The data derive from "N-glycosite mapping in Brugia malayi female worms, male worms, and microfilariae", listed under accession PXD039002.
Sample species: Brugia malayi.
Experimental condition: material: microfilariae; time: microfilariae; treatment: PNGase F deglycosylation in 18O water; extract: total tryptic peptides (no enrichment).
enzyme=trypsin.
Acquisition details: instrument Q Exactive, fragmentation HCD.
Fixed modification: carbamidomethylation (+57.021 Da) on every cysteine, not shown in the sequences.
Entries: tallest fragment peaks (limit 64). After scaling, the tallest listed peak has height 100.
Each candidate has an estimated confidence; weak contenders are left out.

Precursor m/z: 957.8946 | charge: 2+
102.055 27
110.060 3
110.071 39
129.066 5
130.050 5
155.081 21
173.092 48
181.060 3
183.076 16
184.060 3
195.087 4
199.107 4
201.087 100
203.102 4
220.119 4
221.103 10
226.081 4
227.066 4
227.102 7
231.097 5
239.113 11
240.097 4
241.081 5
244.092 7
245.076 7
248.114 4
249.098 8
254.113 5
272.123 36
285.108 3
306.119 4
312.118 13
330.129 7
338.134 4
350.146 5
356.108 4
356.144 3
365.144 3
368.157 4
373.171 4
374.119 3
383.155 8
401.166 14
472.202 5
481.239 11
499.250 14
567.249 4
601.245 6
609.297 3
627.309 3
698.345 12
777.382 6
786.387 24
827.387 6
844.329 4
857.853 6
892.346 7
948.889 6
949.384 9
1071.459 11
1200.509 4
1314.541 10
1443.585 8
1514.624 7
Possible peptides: {"AEAEAENEDEEAQHTEL": "confident, 99%"}
Modifications: none
Monoisotopic mass: 1913.7763 Da
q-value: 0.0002
Taxon: Brugia malayi
Order not shown by the fragments: A1-E2, D9-E10, H14-E16
Identified fragments: 499.250: y(4) | 627.309: y(5) | 698.345: y(6) | 827.387: y(7) | 1071.459: y(9) | 1200.509: y(10) | 1314.541: y(11) | 1443.585: y(12) | 1514.624: y(13) | 857.853: y(15)^2 | 201.087: b(2) | 272.123: b(3) | 401.166: b(4) | 472.202: b(5) | 601.245: b(6) | 844.329: b(8) | 892.346: b(16)^2 | 481.239: y(4)-H2O | 609.297: y(5)-H2O | 183.076: b(2)-H2O | 254.113: b(3)-H2O | 383.155: b(4)-H2O | 173.092: a(2) | 373.171: a(4) | 948.889: precursor-H2O^2 | 949.384: precursor-NH3^2 | 203.102: int TE-CO | 221.103: int HT-H2O | 226.081: int EN-H2O | 227.066: int ED-H2O | 231.097: int TE | 239.113: int HT | 244.092: int EN | 245.076: int ED | 312.118: int EAE-H2O | 330.129: int EAE | 350.146: int HTE-H2O | 356.108: int EDE-H2O | 368.157: int HTE | 374.119: int EDE | 102.055: imm E | 110.071: imm H